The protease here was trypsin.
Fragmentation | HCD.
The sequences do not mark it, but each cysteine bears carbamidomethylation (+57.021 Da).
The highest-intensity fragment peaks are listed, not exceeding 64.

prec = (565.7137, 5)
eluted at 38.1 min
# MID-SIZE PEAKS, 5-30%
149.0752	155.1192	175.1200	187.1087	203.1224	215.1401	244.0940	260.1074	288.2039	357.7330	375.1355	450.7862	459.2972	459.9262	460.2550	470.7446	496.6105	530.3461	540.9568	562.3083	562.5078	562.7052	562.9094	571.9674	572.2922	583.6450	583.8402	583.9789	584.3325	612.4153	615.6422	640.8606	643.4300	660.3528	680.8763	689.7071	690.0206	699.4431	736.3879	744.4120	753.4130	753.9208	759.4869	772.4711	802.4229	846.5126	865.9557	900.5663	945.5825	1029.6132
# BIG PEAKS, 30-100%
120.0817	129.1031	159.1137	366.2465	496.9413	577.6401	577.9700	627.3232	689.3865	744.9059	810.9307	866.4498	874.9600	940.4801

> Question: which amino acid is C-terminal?
Arginine [R].

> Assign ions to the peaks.
175.1200  y1+ +R
288.2039  y2+ +I
530.3461  y4+ +NK
643.4300  y5+ +L
772.4711  y6+ +E
900.5663  y7+ +K
450.7862  y7++
1029.6132  y8+ +E
583.8402  y9++ +H
640.8606  y10++ +N
689.3865  y11++ +P
459.9262  y11+++
753.4130  y12++ +Q
810.9307  y13++ +D
540.9568  y13+++
874.9600  y14++ +Q
583.6450  y14+++
940.4801  y15++ +M
627.3232  y15+++
612.4153  b5+
759.4869  b6+ +F
846.5126  b7+ +S
945.5825  b8+ +V
660.3528  b11++ +MQD
680.8763  y11-NH3++
744.4120  y12-H2O++
744.9059  y12-NH3++
802.4229  y13-NH3++
865.9557  y14-H2O++
866.4498  y14-NH3++
562.3083  parent-NH3^5
159.1137  int. SV-CO
187.1087  int. SV
244.0940  int. QD
260.1074  int. MQ
375.1355  int. MQD
120.0817  F immonium
562.5078  parent-NH3^5 M+1
562.7052  parent-NH3^5 M+2
562.9094  parent-NH3^5 M+3
583.9789  y14+++ M+1
753.9208  y12++ M+1

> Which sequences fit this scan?
KIKELFSVMQDQPNHEKELNKIR
Confidence: 0.99
Next best: none found

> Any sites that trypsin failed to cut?
The sequence shows 4: after K1, K3, K17 and K21.

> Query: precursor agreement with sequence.
Error +9.0 ppm vs. calculated m/z 565.7086.

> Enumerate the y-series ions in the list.
y1, y2, y4, y5, y6, y7, y8, y9, y10, y11, y12, y13, y14 and y15.